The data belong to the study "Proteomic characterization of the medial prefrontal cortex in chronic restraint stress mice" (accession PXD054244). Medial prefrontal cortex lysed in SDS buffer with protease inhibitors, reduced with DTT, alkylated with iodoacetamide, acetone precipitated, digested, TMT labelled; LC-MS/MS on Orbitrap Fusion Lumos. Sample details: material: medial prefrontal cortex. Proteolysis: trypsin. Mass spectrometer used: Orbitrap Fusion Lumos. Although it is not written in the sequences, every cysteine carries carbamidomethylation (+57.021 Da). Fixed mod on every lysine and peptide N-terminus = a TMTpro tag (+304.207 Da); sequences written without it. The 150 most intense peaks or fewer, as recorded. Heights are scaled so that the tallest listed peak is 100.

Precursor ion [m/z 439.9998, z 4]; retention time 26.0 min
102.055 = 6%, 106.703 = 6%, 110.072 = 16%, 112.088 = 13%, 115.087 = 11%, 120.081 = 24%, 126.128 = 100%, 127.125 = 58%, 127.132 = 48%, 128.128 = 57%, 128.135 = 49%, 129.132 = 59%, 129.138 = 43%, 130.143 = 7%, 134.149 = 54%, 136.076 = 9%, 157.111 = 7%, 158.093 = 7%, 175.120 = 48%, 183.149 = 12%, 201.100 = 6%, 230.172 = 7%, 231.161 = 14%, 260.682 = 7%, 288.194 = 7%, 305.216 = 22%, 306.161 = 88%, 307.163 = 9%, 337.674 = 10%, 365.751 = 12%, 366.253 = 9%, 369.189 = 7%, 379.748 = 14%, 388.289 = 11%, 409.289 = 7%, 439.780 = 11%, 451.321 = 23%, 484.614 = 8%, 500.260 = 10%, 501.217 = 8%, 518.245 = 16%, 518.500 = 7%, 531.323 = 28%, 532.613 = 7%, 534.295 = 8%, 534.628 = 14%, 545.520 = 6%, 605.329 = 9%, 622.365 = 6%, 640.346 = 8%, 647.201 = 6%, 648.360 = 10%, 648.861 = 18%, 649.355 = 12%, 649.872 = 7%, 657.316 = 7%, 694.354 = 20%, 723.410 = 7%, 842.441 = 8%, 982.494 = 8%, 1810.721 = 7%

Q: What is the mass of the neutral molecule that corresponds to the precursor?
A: It comes to 1755.970 Da, via (m/z − 1.00728) × 4.

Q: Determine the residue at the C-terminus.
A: Residue: arginine (R).

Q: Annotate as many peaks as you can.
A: 175.120 = y1 | 306.161 = y2 | 518.245 = y4 | 337.674 = y5++ | 500.260 = y8++ | 605.329 = y10++ | 231.161 = b1++ | 379.748 = b4++ | 484.614 = b10+++ | 157.111 = y1-H2O | 158.093 = y1-NH3 | 501.217 = y4-NH3 | 657.316 = y5-NH3 | 982.494 = y8-NH3 | 531.323 = b2-NH3 | 369.189 = internal DRP | 694.354 = internal PLDRPD | 112.088 = imm R-NH3 | 305.216 = cleaved tag | 126.128 = reporter ion | 127.125 = reporter ion | 127.132 = reporter ion | 128.128 = reporter ion | 128.135 = reporter ion | 129.132 = reporter ion | 129.138 = reporter ion | 130.143 = reporter ion | 134.149 = reporter ion | 307.163 = y2 isotope

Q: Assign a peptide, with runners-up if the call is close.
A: RSPIPLDRPDMR, probability 90%

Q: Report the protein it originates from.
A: Regulating synaptic membrane exocytosis protein 2 (Rims2, Q9EQZ7), residues 478 to 489.

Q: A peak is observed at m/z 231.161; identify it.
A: Peak at m/z 231.161, assigned b1++: the first residue (R), charge 2+.